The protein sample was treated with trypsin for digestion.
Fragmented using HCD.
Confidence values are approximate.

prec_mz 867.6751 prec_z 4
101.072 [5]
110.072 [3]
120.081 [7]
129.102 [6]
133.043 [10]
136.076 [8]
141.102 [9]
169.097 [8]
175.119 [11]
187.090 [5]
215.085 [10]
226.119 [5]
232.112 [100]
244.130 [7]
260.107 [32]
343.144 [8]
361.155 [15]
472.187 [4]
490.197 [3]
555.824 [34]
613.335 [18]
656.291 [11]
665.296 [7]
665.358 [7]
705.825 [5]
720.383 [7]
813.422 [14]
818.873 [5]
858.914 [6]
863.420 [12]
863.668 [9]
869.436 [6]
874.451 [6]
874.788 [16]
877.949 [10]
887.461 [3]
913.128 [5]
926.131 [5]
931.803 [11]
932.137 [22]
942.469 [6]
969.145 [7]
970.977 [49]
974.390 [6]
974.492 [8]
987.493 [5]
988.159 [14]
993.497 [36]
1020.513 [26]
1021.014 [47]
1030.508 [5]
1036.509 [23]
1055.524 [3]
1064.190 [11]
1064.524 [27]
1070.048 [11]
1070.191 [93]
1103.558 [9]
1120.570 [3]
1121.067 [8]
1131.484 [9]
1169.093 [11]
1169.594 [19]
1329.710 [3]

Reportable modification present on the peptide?
Yes, list carbamidomethylation on C1.

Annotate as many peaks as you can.
a2 = 232.11; y28(3+) = 1070.19; y16(2+) = 970.98; y17(2+) isotope = 1021.01; y26(3+) = 993.50; y9(2+) = 555.82; b2 = 260.11; y17(2+) = 1020.51; y27(3+) = 1036.51; y24(3+) isotope = 932.14; y20(2+) isotope = 1169.59; y10(2+) = 613.34; y22(3+) isotope = 874.79; b3 = 361.16; y13(2+) = 813.42; precursor-17(4+) = 863.42; y24(3+) = 931.80; y1 = 175.12; y18(2+) = 1070.05; y20(2+) = 1169.09; b12-18(2+) = 656.29; y14(2+) = 877.95; a1 = 133.04; precursor-17(4+) isotope = 863.67; b10 = 1131.48; y25(3+) = 974.49; b3-18 = 343.14; y12(2+) = 720.38; b12(2+) = 665.30; y15(2+) = 942.47; y22(3+) = 874.45; y14-17(2+) = 869.44; Q immonium = 101.07; b13-18(2+) = 705.83; int. QP = 226.12; b4-18 = 472.19; b4 = 490.20; y19(2+) = 1120.57; H immonium = 110.07

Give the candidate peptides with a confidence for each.
C[Carbamidomethyl]VTEGQGDRQPTVVGEEWVDDHSRETVILR (0.99)